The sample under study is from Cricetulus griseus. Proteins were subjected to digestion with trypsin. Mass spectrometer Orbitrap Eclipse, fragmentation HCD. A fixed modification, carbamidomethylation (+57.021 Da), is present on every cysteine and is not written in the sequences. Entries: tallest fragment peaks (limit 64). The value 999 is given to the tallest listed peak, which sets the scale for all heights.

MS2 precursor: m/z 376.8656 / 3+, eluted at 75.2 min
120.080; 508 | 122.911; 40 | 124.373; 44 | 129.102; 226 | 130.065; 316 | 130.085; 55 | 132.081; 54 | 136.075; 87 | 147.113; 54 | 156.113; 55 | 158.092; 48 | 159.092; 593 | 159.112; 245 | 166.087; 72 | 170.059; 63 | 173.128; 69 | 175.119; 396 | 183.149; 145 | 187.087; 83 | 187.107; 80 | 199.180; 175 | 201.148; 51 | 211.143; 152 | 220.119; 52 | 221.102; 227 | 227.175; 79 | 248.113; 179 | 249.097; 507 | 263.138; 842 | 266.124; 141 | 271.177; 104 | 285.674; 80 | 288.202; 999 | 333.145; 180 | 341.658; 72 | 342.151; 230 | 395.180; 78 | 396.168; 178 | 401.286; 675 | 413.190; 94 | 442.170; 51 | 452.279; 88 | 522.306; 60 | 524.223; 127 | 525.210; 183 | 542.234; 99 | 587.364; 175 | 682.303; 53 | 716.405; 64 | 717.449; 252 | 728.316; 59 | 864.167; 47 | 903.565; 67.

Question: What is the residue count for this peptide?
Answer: Length: 8 residues.

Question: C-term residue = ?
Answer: Residue: arginine (R).

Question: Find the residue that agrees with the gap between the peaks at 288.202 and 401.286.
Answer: The spacing comes out at 113.084. That corresponds to leucine or isoleucine (L/I), residue mass 113.084.

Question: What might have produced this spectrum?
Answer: QHFEWLLR
Confidence in the match: 90%

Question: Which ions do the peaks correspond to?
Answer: imm F at 120.080; y1-NH3 at 158.092; imm W at 159.092; y1 at 175.119; internal-LL-CO at 199.180; y3++ at 201.148; internal-LL at 227.175; b2-H2O at 248.113; b2-NH3 at 249.097; b2 at 266.124; y2-NH3 at 271.177; y4-NH3++ at 285.674; y2 at 288.202; b3-H2O at 395.180; b3-NH3 at 396.168; y3 at 401.286; b3 at 413.190; b4-H2O at 524.223; b4-NH3 at 525.210; b4 at 542.234; y4 at 587.364; y5 at 716.405; b5 at 728.316

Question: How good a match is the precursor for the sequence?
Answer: Since the calculated m/z is 376.8698, the error works out to -11.2 ppm.